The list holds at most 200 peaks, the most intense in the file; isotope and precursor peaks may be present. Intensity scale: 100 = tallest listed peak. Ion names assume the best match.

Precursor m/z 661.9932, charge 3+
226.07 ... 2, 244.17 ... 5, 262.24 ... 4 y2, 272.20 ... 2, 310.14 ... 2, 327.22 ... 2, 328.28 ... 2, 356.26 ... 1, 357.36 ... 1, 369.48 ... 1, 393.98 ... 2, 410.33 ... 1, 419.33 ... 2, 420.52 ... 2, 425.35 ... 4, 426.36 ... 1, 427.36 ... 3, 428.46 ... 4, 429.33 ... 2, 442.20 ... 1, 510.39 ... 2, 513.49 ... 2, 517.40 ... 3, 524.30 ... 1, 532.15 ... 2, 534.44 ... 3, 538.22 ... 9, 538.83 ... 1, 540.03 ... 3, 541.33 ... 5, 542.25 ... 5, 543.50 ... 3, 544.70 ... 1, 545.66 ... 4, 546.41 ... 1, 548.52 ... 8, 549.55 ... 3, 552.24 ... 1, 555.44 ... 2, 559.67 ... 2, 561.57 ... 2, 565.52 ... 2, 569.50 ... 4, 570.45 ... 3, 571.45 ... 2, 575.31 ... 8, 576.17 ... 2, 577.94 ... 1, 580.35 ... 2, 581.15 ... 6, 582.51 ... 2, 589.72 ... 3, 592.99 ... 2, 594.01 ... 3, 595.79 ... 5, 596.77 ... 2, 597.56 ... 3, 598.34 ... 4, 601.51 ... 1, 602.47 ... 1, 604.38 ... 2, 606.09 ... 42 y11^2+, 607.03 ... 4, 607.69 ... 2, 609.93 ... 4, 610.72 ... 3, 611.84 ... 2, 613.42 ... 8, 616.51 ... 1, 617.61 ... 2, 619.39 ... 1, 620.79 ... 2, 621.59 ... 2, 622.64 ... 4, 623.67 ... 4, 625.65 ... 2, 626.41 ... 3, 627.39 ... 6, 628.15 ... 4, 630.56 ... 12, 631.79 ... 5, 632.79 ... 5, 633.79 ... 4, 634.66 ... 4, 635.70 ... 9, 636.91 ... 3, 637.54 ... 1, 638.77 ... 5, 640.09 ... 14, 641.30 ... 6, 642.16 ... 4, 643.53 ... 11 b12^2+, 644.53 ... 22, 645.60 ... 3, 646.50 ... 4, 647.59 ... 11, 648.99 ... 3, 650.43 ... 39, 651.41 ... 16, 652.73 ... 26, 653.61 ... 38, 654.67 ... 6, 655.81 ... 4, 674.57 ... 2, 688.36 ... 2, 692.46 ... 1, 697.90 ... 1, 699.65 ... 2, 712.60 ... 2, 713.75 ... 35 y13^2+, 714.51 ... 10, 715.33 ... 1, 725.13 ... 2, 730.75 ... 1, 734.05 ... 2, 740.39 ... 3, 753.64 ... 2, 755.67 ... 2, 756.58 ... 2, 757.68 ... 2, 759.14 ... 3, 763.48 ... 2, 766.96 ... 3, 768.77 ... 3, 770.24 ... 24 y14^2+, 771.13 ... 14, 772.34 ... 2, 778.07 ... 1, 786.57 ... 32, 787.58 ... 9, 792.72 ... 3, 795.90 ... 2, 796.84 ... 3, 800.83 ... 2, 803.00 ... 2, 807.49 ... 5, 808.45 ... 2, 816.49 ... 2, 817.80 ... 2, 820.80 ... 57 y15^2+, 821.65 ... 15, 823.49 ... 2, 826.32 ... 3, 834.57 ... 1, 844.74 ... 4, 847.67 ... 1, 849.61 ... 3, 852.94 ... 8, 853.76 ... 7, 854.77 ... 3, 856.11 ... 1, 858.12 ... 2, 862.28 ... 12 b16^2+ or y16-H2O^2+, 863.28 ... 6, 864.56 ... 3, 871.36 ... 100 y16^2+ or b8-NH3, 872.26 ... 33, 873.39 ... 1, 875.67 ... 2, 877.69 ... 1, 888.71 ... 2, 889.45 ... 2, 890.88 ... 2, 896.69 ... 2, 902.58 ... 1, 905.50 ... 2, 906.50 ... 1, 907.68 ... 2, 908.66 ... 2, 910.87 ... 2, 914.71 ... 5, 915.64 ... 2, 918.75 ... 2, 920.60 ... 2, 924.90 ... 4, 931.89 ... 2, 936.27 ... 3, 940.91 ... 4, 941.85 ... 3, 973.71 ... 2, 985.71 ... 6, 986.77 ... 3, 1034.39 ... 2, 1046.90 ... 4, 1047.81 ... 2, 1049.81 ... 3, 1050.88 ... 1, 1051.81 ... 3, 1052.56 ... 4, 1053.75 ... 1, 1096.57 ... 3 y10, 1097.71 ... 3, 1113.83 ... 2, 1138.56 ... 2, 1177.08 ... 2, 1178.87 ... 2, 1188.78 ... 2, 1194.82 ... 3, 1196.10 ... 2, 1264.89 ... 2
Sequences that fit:
* NETTIDVDATQPKPPDSR: 0.99
Elemental formula: C82H134N24O33
Backbone bonds with an ion: 7 of 17
Neutral mass: 1982.958 Da
Residues the ladder does not order: N1-T3, D6-V7, A9-P12, K13-D16, S17-R18

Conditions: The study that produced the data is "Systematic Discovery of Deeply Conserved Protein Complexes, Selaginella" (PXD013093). The sample is from Selaginella moellendorffii. Conditions of this sample: run type: fraction series; material: green tissue; extract: native protein extract, size exclusion chromatography; fraction: SEC fraction 04. Peptides were generated by digestion with trypsin. Spectrometer: Orbitrap Fusion Lumos. Low-resolution MS/MS; allow 0.5 m/z on fragment masses.